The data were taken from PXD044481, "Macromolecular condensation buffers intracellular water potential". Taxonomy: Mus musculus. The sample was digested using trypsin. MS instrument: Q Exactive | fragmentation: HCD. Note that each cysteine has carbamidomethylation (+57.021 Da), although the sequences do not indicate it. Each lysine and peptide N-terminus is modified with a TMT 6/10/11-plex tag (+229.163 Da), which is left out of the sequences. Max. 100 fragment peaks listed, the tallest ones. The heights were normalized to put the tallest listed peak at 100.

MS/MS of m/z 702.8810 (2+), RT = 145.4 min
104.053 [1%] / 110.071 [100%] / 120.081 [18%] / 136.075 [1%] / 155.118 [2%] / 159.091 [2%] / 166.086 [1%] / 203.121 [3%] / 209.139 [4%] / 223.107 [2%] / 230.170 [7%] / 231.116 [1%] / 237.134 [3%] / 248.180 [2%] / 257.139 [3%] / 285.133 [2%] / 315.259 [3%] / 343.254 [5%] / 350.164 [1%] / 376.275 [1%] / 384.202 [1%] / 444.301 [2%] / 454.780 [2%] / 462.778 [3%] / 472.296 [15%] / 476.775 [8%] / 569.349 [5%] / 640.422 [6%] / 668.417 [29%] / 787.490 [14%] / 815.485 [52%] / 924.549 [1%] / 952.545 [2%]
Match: IEPVFHVMGF
How sure: 99%
Calculated mass: 1403.7474 Da
Mass error: +0.0 ppm
Share of listed intensity explained: 95%
Bonds covered: 8 of 9
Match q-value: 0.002
Organism: Mus musculus
Termini: one end was not made by the enzyme
Explained peaks: y1 +F = 166.09; y2 +G = 223.11; b1 +I = 343.25; b2 +E = 472.30; b3 +P = 569.35; b4 +V = 668.42; b5 +F = 815.49; b6 +H = 952.55; b6++ = 476.78; a1 = 315.26; a2 = 444.30; a4 = 640.42; a5 = 787.49; a6 = 924.55; VM-CO internal = 203.12; HV-CO internal = 209.14; VM internal = 231.12; HV internal = 237.13; FH-CO internal = 257.14; FH internal = 285.13; VFH internal = 384.20; immonium M = 104.05; immonium H = 110.07; immonium F = 120.08; whole tag = 230.17